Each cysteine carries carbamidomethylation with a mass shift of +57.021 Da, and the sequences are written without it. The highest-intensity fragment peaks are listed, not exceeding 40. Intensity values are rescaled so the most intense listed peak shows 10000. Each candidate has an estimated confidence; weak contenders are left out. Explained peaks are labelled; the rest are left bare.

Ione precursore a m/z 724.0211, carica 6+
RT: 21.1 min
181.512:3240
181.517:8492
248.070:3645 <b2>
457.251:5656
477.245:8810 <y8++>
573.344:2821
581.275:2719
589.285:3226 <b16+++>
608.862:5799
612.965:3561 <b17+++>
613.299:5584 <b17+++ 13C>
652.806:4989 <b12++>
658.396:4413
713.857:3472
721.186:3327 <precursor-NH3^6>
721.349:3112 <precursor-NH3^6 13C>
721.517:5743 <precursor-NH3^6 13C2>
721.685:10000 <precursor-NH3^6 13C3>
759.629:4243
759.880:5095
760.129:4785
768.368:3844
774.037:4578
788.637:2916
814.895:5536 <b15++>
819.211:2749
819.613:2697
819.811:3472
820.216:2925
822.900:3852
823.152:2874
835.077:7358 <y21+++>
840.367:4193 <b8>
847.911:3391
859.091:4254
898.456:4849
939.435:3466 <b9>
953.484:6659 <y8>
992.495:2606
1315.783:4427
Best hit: SCVAHDAVVLHDPLNHAAIYDM[+15.9949]VPRPPEQHPGNSYLFR
Reliability: possible, 60%

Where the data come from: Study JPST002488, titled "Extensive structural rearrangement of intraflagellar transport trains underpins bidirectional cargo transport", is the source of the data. In terms of species, the sample is from Chlamydomonas reinhardtii. The sample: strain: CC-4422 (dhc1b-3, mt+); genotype: dhc1b-3 temperature-sensitive dynein-2 heavy chain mutant; material: cilia; treatment: 34 °C for 10 hours, in situ DSSO cross-linking; medium: Tris-acetate-phosphate (TAP); extract: DSSO cross-linked peptides, size exclusion chromatography fraction; fraction: SEC B2. The digesting enzyme was trypsin. Measurements were performed with Orbitrap Eclipse as the instrument.